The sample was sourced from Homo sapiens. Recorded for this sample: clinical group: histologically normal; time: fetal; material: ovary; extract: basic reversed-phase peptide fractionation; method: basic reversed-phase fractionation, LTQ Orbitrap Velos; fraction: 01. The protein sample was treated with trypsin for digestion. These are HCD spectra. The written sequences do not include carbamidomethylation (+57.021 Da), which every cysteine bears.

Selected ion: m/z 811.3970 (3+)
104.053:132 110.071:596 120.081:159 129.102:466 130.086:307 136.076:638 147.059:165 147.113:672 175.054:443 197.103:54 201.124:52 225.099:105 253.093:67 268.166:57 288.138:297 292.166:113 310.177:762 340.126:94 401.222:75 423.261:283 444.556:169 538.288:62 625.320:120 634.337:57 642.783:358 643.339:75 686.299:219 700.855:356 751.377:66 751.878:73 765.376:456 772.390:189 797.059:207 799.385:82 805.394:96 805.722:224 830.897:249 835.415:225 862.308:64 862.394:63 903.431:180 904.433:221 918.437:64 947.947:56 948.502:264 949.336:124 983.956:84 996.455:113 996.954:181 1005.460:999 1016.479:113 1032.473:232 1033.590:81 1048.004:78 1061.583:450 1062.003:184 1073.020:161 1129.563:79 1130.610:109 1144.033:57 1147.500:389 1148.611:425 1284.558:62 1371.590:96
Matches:
1) [+43.0058]-MIIYRDLISHDEMFSDIYK: confident, 99%
PTMs: carbamylation on the N-terminus
Precursor error: +5.7 ppm
Explained intensity: 92%
Bond coverage: 16 of 18
From protein: Translationally-controlled tumor protein (TPT1, P13693)
Measured neutral mass: 2431.169 Da
Stretches of unproven order: Y4-D6
Fragment matches: immonium M = 104.053; immonium H = 110.071; immonium F = 120.081; y1-H2O = 129.102; y1-NH3 = 130.086; immonium Y = 136.076; a1 = 147.059; y1 = 147.113; b1 = 175.054; internal-SH-CO = 197.103; internal-IS = 201.124; internal-SH = 225.099; internal-HD = 253.093; b2 = 288.138; y2-H2O = 292.166; y2 = 310.177; internal-SHD = 340.126; b3 = 401.222; y3 = 423.261; y4 = 538.288; y5 = 625.320; b10-H2O^2 = 634.337; y10^2 = 642.783; b10^2 = 643.339; y11^2 = 686.299; b11^2 = 700.855; b12^2 = 765.376; y6 = 772.390; y13^2 = 799.385; prec-H2O^3 = 805.394; prec-NH3^3 = 805.722; b13^2 = 830.897; b6 = 835.415; y7 = 903.431; b14^2 = 904.433; b15^2 = 947.947; b7 = 948.502; b16-H2O^2 = 996.455; b16-NH3^2 = 996.954; b16^2 = 1005.460; y16^2 = 1016.479; y8 = 1032.473; a8 = 1033.590; b8 = 1061.583; b17^2 = 1062.003; y17^2 = 1073.020; y18^2 = 1129.563; b9-H2O = 1130.610; y9 = 1147.500; b9 = 1148.611; y10 = 1284.558; y11 = 1371.590